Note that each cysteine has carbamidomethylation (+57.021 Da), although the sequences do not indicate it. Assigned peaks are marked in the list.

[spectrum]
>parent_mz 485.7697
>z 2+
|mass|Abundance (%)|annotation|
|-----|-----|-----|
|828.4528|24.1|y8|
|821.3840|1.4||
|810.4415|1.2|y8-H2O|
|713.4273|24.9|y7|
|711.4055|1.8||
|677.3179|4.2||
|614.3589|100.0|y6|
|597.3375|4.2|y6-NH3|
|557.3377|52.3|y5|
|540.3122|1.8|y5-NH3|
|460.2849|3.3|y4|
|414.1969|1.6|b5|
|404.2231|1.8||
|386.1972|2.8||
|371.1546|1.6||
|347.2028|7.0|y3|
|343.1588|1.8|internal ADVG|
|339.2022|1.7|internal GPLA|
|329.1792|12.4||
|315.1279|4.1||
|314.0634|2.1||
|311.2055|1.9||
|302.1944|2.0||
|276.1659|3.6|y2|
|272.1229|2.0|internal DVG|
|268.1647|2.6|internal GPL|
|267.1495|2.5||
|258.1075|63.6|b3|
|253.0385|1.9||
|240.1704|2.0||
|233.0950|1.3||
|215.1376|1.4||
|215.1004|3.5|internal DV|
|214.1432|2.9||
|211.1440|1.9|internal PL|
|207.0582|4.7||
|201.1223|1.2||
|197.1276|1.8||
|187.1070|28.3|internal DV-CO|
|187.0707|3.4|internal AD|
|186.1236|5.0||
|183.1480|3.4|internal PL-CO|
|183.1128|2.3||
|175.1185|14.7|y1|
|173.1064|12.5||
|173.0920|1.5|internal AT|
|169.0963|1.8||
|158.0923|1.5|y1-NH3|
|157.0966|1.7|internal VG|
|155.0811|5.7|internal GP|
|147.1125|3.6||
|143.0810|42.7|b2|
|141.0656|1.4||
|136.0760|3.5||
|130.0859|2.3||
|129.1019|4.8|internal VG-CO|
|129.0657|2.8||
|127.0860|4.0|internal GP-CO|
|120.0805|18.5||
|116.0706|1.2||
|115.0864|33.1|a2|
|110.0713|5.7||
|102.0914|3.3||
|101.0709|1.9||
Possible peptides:
1. AADVGPLATR - 99%
Theoretical neutral mass: 969.5243 Da | Precursor mass error: +0.5 ppm | Bonds covered: 8 of 9 | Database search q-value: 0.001 | Source protein: glycerol kinase (DASC09_035780, A0AAV5QQ15) | Position in protein: 410-419 | Termini: one end was not made by the enzyme

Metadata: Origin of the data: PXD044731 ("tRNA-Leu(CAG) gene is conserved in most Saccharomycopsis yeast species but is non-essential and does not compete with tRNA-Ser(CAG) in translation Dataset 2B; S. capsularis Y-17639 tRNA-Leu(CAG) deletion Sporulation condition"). Sample origin: Saccharomycopsis capsularis. Recorded for this sample: strain: NRRL Y-17639; genotype: tRNA-Leu(CAG) deletion; material: cells; treatment: sporulation condition; medium: YM agar; time: 24 days at 25 °C. Digestion was done with trypsin. MS used: Q Exactive. Charge deconvolution was applied to those fragments whose charge was readable.